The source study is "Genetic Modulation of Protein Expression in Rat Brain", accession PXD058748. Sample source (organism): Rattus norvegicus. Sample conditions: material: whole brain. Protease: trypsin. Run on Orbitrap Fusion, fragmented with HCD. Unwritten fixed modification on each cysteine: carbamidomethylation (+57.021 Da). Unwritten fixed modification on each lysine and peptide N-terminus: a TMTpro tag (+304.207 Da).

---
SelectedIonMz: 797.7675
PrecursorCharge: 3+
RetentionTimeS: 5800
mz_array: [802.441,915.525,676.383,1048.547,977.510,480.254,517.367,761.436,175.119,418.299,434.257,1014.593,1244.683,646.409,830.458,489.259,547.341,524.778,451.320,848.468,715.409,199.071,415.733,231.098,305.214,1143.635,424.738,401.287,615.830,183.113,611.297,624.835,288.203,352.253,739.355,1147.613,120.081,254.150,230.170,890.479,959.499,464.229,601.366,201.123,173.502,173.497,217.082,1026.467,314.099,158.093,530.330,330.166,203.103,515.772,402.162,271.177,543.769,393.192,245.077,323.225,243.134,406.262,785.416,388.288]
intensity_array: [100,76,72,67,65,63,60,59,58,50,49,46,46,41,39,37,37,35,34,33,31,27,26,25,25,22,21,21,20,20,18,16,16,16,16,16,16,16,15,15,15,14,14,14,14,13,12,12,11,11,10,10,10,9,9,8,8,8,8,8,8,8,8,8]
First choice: IVEDSEAVTEVLSNAELLR
Match probability: 0.99
Modified residues: only the fixed ones
Elemental formula: C97[13C]7H176N24[15N]2O37
Calculated mass: 2390.2865 Da
Source protein: 26S proteasome non-ATPase regulatory subunit 5 (Psmd5, G3V8G2)
Residues: 110-128
Order not shown by the fragments: none
Marked peaks: y1 = 175.119; y2 = 288.203; y3 = 401.287; y4 = 530.330; y5 = 601.366; y6 = 715.409; y7 = 802.441; y8 = 915.525; y9 = 1014.593; y10 = 1143.635; y11 = 1244.683; b1 = 418.299; b2 = 517.367; b3 = 646.409; b4 = 761.436; b5 = 848.468; b6 = 977.510; b7 = 1048.547; b8 = 1147.613; y1-NH3 = 158.093; y2-NH3 = 271.177; y7-NH3 = 785.416; b5-H2O = 830.458; b6-H2O = 959.499; VT-H2O internal = 183.113; SE-H2O internal = 199.071; VT internal = 201.123; TE-CO internal = 203.103; SE internal = 217.082; TE internal = 231.098; EL internal = 243.134; ED internal = 245.077; VTE internal = 330.166; SNAE internal = 402.162; intact tag = 305.214